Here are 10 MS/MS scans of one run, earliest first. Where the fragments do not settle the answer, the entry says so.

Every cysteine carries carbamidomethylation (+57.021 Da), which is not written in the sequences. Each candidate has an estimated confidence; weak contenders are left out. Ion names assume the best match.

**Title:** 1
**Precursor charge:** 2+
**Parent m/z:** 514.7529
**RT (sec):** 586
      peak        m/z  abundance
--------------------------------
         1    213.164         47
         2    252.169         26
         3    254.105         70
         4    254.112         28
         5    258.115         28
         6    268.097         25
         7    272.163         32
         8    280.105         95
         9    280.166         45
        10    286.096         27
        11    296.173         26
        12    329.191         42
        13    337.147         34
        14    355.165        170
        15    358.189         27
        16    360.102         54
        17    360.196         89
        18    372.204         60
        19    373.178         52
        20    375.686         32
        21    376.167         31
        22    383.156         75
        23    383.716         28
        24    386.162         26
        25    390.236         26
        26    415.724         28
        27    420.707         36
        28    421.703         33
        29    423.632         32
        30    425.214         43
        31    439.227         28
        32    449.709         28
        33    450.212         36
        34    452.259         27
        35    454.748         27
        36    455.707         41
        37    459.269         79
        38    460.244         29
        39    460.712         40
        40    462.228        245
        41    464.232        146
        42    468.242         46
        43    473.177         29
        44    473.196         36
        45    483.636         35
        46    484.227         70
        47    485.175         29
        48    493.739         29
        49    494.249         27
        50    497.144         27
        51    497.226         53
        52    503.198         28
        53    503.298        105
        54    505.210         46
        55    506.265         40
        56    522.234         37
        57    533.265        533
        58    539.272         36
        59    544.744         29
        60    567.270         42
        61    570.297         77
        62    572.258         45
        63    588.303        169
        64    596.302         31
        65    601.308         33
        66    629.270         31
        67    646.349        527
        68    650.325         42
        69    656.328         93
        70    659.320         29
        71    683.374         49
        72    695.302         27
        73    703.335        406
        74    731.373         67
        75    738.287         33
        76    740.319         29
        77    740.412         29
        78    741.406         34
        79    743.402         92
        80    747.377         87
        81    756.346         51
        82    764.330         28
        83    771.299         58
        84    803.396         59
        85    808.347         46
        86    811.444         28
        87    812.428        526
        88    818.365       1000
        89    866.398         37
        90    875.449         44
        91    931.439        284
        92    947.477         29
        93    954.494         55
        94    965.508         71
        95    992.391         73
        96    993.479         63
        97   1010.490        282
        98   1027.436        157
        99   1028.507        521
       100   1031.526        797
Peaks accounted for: y4 at 462.228, y5 +A at 533.265, y6 +L at 646.349, y7 +P at 743.402, y7^2 at 372.204, y8 +S(-h2o) at 812.428, y9^2 +D at 464.232, b4 at 383.156, b6 +LA at 567.270, b3-18 at 268.097, internal-S(-h2o)PL at 280.166
Top hit: TDS(-h2o)PLASEAR [80%]

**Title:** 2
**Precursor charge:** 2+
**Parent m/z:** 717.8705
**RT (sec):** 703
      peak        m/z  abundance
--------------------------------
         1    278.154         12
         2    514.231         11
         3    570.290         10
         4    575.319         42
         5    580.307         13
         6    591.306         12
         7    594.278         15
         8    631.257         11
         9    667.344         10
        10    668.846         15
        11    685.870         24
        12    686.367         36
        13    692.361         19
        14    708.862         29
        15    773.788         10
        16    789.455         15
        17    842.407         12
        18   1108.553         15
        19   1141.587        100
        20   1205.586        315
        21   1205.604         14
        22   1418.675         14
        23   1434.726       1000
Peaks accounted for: y2 +MK at 278.154, y5 +PTV at 575.319, y7 +IT at 789.455, y10 +GM(ox)D at 1108.553, y11 +P at 1205.586, y12^2 +K at 667.344, y11-64 at 1141.587, b5-17 at 514.231, b8-18 at 842.407, b11-18^2 at 570.290, prec-64^2 at 685.870, prec-18^2 at 708.862, prec at 1434.726, prec-64^2 iso1 at 686.367
Top hit: TKPGM(ox)DITPTVMK [90%]; TKP(ox)GMDITPTVMK [5%]
Elemental formula: C61H107N15O20S2
Error: +0.4 ppm

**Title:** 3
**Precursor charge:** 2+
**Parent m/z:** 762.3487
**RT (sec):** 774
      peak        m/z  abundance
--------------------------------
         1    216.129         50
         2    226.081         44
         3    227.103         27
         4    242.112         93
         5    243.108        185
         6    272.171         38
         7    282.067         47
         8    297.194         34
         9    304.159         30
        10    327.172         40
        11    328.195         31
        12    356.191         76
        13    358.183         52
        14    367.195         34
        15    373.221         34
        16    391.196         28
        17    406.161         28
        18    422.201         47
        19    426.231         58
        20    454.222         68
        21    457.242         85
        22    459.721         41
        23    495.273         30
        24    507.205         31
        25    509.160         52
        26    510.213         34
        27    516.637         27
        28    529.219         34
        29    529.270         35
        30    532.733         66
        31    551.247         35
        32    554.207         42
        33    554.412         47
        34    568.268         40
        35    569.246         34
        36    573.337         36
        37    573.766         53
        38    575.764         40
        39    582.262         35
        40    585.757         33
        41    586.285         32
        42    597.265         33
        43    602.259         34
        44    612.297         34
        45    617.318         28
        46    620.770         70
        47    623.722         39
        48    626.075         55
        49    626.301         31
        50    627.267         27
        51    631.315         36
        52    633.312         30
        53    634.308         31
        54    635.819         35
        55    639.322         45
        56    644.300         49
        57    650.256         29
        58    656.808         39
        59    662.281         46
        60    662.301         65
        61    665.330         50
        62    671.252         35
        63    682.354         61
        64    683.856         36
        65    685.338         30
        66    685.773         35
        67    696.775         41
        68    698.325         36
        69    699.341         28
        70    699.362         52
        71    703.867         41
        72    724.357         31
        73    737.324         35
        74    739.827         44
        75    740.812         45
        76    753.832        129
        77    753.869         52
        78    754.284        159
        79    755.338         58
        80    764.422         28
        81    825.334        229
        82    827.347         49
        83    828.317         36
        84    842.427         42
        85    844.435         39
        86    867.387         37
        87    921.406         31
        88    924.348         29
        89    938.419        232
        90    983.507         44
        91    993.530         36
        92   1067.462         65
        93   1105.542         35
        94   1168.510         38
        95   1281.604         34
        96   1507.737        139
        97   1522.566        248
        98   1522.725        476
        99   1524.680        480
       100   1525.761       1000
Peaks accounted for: y6 at 825.334, y7 +L at 938.419, y8 +E at 1067.462, y9 +T at 1168.510, y10 +L at 1281.604, b2 +NQ at 243.108, b3 +L at 356.191, b4 +T at 457.242, b5 +E at 586.285, b6 +L at 699.362, y7-17 at 921.406, y9-18^2 at 575.764, b2-17 at 226.081, b5-18 at 568.268, b5-17 at 569.246, b6-17 at 682.354, a3 at 328.195, prec-17^2 at 753.832
Top hit: NQLTELNN(deam)EEYR [35%]; NQLTELN(deam)NEEYR [20%]

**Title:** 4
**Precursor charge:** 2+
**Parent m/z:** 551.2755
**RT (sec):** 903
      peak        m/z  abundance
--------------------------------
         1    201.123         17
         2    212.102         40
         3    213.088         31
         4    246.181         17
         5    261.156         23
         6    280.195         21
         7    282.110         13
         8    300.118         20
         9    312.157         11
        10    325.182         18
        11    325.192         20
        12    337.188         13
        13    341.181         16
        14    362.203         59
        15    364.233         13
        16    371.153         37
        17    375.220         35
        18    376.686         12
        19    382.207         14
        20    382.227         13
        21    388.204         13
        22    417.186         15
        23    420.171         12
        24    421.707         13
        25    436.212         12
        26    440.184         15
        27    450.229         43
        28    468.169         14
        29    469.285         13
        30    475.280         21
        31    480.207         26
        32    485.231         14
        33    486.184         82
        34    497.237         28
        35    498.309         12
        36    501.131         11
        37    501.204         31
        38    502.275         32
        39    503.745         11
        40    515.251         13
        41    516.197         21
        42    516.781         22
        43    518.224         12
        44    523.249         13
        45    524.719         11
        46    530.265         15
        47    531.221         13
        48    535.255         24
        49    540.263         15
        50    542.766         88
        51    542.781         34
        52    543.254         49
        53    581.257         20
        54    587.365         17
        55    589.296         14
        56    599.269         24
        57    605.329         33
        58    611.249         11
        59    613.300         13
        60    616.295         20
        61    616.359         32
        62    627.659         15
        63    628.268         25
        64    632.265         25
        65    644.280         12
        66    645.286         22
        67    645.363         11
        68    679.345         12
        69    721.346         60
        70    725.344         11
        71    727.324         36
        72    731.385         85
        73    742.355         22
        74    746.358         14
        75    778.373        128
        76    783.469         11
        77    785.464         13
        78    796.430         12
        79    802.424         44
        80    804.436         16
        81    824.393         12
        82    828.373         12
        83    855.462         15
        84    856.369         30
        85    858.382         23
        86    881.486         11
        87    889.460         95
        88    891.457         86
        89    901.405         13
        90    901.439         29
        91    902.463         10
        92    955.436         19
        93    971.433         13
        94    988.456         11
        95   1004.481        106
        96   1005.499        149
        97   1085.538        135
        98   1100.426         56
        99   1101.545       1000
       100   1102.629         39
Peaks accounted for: y2 +VK at 246.181, y3 +E at 375.220, y5 +LQ at 616.359, y6 +D at 731.385, y7 +A at 802.424, y8 +S at 889.460, y9 +D at 1004.481, b2 +PD at 213.088, b3 +S at 300.118, b4 +A at 371.153, b5 +D at 486.184, b6 +L at 599.269, b7 +Q at 727.324, b8 +E at 856.369, b9 +V at 955.436, b3-18 at 282.110, b5-18 at 468.169, b6-18 at 581.257, a8 at 828.373, prec-17^2 at 542.766, prec at 1101.545
Top hit: PDSADLQEVK [99%]
Elemental formula: C46H76N12O19
Error: +1.3 ppm

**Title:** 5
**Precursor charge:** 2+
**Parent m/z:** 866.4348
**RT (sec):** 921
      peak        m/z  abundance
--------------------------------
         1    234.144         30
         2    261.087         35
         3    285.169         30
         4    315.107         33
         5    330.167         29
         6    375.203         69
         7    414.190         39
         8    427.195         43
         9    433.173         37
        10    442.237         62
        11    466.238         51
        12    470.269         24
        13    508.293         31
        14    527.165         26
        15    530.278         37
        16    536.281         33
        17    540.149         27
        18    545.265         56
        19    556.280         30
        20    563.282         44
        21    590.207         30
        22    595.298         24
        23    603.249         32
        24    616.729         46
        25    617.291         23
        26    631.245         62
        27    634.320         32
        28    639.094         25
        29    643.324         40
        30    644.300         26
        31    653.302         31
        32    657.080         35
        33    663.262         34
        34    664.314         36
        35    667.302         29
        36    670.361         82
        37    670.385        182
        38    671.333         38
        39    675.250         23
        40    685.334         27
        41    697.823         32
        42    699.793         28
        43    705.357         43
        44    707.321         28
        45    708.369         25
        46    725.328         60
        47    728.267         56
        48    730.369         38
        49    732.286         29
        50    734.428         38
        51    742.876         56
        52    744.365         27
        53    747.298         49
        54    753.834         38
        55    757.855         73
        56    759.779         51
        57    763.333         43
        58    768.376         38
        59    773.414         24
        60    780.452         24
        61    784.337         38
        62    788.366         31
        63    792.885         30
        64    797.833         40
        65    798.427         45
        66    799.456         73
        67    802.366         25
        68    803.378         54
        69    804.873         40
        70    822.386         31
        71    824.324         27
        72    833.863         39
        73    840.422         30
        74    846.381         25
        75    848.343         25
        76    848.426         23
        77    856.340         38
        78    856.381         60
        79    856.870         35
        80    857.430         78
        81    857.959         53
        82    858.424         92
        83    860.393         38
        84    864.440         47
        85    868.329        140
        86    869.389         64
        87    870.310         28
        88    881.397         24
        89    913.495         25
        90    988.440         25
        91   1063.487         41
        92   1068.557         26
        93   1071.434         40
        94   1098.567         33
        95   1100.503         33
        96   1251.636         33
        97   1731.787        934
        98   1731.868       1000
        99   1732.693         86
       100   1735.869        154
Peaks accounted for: y6 at 670.385, b3 +QVF at 375.203, b5 +ST at 563.282, b6 +A at 634.320, b7 +A at 705.357, y14-17^2 at 744.365, b6-17 at 617.291, b8-18 at 802.366, prec-18^2 at 857.430, prec at 1731.868
Top hit: QVFSTAADNQPAVDIR [45%]

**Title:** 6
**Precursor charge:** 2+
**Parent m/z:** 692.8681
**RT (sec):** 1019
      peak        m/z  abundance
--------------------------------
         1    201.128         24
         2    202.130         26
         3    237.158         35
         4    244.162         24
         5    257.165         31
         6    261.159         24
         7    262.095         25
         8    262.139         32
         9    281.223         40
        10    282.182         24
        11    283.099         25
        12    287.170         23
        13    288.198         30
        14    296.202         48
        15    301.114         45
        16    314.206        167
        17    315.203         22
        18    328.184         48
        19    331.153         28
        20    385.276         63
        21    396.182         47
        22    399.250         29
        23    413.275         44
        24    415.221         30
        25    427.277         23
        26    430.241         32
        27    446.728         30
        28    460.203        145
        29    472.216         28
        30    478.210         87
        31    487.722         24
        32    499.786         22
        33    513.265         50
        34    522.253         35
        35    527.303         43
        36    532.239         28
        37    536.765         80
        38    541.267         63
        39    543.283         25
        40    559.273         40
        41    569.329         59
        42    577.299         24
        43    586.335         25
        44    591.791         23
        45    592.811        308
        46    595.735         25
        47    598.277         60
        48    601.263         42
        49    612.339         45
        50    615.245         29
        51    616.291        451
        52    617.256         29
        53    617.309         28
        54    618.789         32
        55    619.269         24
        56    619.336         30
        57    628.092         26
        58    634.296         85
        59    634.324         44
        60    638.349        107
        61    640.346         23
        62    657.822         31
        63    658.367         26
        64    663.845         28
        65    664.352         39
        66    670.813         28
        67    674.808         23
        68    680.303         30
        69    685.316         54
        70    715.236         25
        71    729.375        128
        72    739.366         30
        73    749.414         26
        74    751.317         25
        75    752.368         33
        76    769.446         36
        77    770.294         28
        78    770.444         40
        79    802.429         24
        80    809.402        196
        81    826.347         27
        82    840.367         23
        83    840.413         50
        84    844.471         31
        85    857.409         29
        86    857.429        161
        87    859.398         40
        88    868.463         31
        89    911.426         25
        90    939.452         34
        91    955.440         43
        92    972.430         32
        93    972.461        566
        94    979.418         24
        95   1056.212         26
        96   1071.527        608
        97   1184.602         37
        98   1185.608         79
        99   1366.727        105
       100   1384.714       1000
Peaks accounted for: y2 +DK at 262.139, y4 +ES(-h2o) at 460.203, y5 +V at 559.273, y6 +G at 616.291, y7 +L at 729.375, y8 +Q at 857.429, y9 +D at 972.461, y10 +V at 1071.527, y11 +I at 1184.602, y11^2 at 592.811, b3 +SII at 314.206, b4 +V at 413.275, b7 +DQL at 769.446, y6-18 at 598.277, y8-17 at 840.413, y9-17 at 955.440, y12-18^2 at 640.346, b6-18 at 638.349, internal-IVD at 328.184
Top hit: SIIVDQLGVES(-h2o)DK [65%]; SIIVDQLGVE(-h2o)SDK [15%]; SIIVDQLGVESD(-h2o)K [5%]

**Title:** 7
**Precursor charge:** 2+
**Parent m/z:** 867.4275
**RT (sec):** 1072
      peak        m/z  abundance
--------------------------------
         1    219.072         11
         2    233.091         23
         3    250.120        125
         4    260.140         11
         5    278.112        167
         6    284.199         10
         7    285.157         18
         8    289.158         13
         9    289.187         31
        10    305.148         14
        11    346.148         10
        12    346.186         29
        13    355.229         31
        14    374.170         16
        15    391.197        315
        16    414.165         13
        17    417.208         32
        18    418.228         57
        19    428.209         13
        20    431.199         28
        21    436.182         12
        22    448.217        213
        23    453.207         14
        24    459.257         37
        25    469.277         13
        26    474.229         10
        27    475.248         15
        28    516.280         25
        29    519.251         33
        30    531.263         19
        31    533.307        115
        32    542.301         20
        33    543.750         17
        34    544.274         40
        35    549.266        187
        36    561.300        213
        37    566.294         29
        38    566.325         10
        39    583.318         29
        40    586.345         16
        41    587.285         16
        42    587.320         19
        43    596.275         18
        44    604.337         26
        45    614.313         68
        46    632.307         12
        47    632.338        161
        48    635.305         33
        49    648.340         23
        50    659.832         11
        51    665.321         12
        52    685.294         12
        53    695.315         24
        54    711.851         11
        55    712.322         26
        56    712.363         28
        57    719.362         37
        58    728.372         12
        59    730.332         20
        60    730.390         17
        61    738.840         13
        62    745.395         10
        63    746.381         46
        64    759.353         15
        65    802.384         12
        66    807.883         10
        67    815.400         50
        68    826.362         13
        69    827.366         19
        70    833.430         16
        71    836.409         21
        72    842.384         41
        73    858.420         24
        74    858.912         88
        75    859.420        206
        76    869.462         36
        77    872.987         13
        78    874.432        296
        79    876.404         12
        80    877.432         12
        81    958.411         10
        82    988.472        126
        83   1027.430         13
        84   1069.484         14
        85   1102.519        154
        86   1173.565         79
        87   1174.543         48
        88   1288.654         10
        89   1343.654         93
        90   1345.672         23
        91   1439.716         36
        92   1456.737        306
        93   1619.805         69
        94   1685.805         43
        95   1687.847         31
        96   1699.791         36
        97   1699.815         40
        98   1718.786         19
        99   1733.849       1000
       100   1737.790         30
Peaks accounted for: y3 +AAK at 289.187, y4 +E at 418.228, y5 +M at 549.266, y6 +V at 648.340, y8 +PE at 874.432, y9 +N at 988.472, y10 +N at 1102.519, y11 +A at 1173.565, y11^2 at 587.285, y13 +GL at 1343.654, y14 +L at 1456.737, y15 +Y at 1619.805, b2 +NY at 278.112, b3 +L at 391.197, b4 +G at 448.217, b5 +L at 561.300, b6 +A at 632.338, b7 +N at 746.381, y5-18 at 531.263, y12-17^2 at 635.305, y14-17 at 1439.716, b3-17 at 374.170, b5-17 at 544.274, b7-18 at 728.372, b10-17 at 1069.484, a2 at 250.120, a5 at 533.307, prec-18^2 at 858.420, prec-17^2 at 858.912, prec at 1733.849
Top hit: NYLGLANNPEVMEAAK [99%]
Elemental formula: C75H120N20O25S
Error: -2.9 ppm

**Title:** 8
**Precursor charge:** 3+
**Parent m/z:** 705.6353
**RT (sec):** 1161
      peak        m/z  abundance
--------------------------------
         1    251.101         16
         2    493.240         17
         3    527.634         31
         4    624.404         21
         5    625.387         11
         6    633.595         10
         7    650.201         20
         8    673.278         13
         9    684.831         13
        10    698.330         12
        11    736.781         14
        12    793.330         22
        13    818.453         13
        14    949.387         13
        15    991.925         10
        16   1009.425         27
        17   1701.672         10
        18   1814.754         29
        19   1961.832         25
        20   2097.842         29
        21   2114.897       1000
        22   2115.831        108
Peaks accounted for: y14^2 at 736.781, y15^2 +I at 793.330, y19^2 at 1009.425, b18^2 at 949.387, prec at 2114.897
Top hit: PGFIDIHSHGAGGCDTCDAK [60%]

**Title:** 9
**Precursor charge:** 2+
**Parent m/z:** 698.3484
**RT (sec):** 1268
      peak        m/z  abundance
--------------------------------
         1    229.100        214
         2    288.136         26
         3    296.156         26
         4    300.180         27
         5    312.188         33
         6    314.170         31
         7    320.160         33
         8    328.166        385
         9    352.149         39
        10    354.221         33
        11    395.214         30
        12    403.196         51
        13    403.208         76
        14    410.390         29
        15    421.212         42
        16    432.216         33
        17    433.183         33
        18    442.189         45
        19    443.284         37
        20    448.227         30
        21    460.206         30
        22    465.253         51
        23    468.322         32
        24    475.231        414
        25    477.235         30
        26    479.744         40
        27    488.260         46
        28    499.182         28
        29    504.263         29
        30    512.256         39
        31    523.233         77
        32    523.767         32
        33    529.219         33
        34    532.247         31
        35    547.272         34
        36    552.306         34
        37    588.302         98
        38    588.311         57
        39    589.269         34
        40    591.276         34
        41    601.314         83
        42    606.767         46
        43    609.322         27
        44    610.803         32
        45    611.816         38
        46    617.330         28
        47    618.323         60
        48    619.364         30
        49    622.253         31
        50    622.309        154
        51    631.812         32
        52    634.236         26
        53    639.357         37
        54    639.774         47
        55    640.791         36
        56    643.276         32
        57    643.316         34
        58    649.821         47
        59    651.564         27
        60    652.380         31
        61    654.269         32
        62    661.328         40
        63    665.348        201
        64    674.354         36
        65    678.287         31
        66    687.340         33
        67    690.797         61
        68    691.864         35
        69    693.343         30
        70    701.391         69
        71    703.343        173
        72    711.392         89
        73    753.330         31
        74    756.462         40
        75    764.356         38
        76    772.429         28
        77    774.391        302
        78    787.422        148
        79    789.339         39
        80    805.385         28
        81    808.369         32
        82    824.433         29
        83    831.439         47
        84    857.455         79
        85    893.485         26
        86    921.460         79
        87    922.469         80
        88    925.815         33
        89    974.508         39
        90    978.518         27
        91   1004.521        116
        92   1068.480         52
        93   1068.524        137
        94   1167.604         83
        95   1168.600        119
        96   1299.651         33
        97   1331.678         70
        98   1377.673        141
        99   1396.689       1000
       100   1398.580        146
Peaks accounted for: y6 at 703.343, y7 +A at 774.391, y8 +F at 921.460, y9 +F at 1068.524, y10 +V at 1167.604, y11^2 +M at 649.821, b2 +PM at 229.100, b3 +V at 328.166, b4 +F at 475.231, b5 +F at 622.309, b6 +A at 693.343, y6-64 at 639.357, y8-64 at 857.455, a6 at 665.348, y8 iso1 at 922.469, y10 iso1 at 1168.600
Top hit: PMVFFANM(ox)GPLR [98%]
Elemental formula: C64H98N16O15S2
Error: -1.2 ppm

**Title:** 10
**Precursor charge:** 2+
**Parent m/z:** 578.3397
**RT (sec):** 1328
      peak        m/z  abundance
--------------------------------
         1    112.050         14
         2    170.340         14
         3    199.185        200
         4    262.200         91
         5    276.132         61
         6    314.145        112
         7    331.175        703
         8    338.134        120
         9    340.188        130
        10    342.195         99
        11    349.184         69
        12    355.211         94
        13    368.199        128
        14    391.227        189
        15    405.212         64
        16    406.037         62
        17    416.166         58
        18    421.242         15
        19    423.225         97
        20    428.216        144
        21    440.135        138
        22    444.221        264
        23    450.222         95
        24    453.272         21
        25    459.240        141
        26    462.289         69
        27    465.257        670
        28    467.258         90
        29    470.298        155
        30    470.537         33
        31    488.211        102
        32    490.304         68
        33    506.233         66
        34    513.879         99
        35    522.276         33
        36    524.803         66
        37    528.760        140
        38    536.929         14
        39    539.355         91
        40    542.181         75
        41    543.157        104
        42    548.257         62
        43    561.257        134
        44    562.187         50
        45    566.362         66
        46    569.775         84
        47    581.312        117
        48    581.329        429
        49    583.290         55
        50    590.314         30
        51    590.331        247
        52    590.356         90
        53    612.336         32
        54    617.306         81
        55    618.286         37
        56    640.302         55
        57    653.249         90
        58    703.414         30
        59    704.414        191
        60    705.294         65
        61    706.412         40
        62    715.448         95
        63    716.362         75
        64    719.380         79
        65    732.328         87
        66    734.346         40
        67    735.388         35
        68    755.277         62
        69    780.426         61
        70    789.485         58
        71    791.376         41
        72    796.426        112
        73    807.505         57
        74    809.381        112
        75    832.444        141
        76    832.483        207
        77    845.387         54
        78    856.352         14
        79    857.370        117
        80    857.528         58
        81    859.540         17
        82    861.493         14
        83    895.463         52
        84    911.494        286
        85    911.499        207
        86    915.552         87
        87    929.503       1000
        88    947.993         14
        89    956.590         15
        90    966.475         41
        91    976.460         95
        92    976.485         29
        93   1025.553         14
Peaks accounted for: y2 +W(ox)K at 349.184, y4 +LQ at 590.331, y5 +I at 703.414, y6 +E at 832.444, y7 +P at 929.503, y7^2 at 465.257, b4 at 453.272, b5 +I at 566.362, b7 +LQ at 807.505, y2-18 at 331.175, y7-18 at 911.499, y8-17 at 1025.553, b7-18 at 789.485, internal-IPE at 340.188, internal-LQW(ox) at 444.221, internal-PEILQ at 581.329
Top hit: IIPEILQW(ox)K [40%]

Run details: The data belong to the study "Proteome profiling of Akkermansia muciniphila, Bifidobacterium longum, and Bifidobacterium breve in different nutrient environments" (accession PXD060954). Taxonomy: Akkermansia muciniphila ATCC BAA-835. Experimental condition: strain: ATCC BAA-835; treatment: monoculture; medium: BHI base medium; material: cell pellet; time: 24 h. Enzymatic digestion was performed using trypsin. The data come from timsTOF Pro.